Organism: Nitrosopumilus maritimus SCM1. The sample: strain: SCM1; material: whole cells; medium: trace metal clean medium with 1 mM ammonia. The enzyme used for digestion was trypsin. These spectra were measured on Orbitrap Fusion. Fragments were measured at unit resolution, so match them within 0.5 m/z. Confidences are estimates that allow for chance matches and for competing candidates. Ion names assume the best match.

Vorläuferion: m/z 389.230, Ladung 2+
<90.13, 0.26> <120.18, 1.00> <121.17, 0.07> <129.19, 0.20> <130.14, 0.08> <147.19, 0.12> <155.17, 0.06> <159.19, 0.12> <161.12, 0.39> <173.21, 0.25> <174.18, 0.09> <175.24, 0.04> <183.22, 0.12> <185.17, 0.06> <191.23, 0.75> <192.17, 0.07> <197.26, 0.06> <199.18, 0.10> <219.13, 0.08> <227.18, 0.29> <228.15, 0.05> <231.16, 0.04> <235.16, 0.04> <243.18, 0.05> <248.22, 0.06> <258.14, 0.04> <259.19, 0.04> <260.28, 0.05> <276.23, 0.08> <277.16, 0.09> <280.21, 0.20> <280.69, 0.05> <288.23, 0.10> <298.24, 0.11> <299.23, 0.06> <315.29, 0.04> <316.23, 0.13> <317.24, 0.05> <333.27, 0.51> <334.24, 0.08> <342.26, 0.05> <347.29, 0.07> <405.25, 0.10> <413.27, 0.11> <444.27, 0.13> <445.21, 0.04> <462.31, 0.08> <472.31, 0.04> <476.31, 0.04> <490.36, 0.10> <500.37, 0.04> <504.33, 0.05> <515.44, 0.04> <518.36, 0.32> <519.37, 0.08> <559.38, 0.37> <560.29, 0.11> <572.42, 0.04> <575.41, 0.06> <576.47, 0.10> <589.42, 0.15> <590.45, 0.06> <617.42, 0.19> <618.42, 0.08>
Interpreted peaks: 90.13 = y1, 120.18 = Imm-F, 161.12 = y2, 248.22 = a2, 258.14 = b2-H2O, 259.19 = b2-NH3, 260.28 = y3, 276.23 = b2, 405.25 = b3, 490.36 = a4, 500.37 = b4-H2O, 518.36 = b4, 519.37 = b4 iso1, 589.42 = a5, 617.42 = b5, 618.42 = b5 iso1
Match: KFELVAA, 0.99
Elemental formula: C37H60N8O10
Theoretical neutral mass: 776.4432 Da
Cleavages seen: 5 of 6
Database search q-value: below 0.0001
From protein: Large ribosomal subunit protein eL42 (rpl44e, A9A5Z7)
Observed mass: 776.445 Da